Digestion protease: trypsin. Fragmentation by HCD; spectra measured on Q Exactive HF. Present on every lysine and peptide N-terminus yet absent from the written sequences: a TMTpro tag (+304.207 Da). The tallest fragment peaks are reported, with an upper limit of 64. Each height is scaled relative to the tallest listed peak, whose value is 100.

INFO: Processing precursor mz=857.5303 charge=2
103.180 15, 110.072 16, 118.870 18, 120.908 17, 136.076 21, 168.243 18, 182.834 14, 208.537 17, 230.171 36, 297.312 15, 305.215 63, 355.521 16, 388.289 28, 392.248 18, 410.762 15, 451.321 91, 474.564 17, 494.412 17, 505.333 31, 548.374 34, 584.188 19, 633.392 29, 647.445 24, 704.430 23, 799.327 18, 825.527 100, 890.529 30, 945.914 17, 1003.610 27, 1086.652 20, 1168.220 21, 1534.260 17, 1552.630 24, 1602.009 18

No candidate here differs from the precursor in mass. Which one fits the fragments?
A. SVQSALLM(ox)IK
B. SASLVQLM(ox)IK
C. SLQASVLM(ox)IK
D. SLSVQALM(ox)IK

Candidate C. Matches (b and y ions) = 4 for A, 4 for B, 7 for C and 5 for D.

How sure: 99%
Fragment ions: 305.215 tag ion; 392.248 b1; 451.321 y1; 505.333 b2; 633.392 b3; 647.445 y3-CH4SO; 704.430 b4; 825.527 precursor-CH4SO²⁺; 890.529 b6; 1003.610 b7; 1086.652 b8-CH4SO